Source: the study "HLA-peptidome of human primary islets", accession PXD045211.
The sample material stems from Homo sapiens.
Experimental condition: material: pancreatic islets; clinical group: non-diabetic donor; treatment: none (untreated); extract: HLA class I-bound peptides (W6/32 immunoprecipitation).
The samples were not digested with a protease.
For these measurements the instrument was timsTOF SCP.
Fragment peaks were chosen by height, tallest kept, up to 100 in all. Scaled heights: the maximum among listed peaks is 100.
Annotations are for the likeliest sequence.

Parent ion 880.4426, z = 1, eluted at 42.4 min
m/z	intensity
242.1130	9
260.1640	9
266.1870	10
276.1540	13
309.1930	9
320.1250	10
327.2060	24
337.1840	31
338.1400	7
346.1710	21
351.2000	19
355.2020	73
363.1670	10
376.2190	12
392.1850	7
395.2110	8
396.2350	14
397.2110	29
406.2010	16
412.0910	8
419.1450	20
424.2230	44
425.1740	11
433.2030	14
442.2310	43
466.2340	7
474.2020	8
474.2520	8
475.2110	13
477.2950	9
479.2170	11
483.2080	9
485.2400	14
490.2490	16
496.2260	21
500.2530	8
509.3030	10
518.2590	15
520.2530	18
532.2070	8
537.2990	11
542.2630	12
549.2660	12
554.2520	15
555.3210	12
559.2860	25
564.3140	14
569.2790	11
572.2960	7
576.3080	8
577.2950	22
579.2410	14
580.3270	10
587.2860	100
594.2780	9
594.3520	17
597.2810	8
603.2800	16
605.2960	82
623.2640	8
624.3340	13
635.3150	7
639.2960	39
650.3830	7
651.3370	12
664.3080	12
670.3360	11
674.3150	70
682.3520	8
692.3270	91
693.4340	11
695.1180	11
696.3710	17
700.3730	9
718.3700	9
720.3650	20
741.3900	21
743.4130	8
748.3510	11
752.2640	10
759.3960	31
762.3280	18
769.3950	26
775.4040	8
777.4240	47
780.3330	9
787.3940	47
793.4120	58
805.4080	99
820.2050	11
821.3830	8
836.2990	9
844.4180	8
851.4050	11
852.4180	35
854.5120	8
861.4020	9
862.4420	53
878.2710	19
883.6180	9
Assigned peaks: b3 = 242.1130, y3 = 276.1540, int. SYS-H2O = 320.1250, a4 = 327.2060, b4-H2O = 337.1840, int. SYS = 338.1400, b4 = 355.2020, b5-H2O = 424.2230, b5 = 442.2310, int. PGLSY = 518.2590, a6 = 577.2950, b6-H2O = 587.2860, b6 = 605.2960, b7-H2O = 674.3150, b7 = 692.3270, y7 = 696.3710, y8-H2O = 775.4040, a8 = 777.4240, b8-H2O = 787.3940, y8 = 793.4120, b8 = 805.4080, p-H2O = 862.4420
ID: SPGLSYSLG
Chance of being right: 99%
Molecular formula: C39H61N9O14
Theoretical neutral mass: 879.4338 Da
Explained intensity: 49%
Bonds covered: 8 of 8
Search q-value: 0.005
Precursor neutral mass: 879.435 Da
Order not fixed by the main ion series: none